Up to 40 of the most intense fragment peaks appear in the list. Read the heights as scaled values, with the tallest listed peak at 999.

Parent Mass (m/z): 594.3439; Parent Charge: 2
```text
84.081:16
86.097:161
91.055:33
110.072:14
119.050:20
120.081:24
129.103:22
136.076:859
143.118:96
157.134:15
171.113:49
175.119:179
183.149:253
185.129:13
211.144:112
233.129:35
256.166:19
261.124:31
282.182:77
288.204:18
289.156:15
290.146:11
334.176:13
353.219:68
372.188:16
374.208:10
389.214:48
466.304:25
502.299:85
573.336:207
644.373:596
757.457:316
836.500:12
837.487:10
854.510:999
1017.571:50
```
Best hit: GLYPLAAIVDR
Match confidence: 0.99
Modified residues: none
Mass error: +1.9 ppm
Bond coverage: 9 of 10
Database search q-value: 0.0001
Residues whose order the peaks leave open: G1-L2
Peaks accounted for: {"immonium L/I": 86.097, "immonium Y": 136.076, "a2": 143.118, "internal-LA-28": 157.134, "b2": 171.113, "y1": 175.119, "internal-PL-28": 183.149, "internal-LA": 185.129, "internal-PL": 211.144, "internal-YP-28": 233.129, "internal-LAA": 256.166, "internal-YP": 261.124, "internal-PLA": 282.182, "y2": 290.146, "b3": 334.176, "internal-PLAA": 353.219, "y3-17": 372.188, "internal-LYP": 374.208, "y3": 389.214, "internal-PLAAI": 466.304, "y4": 502.299, "y5": 573.336, "y6": 644.373, "y7": 757.457, "y8-18": 836.500, "y8-17": 837.487, "y8": 854.510, "y9": 1017.571}

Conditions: The sample comes from Schistosoma mansoni. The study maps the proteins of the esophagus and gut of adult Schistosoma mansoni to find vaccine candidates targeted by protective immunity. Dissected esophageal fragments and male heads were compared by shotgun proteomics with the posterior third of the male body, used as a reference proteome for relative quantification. Proteolytic enzyme: trypsin.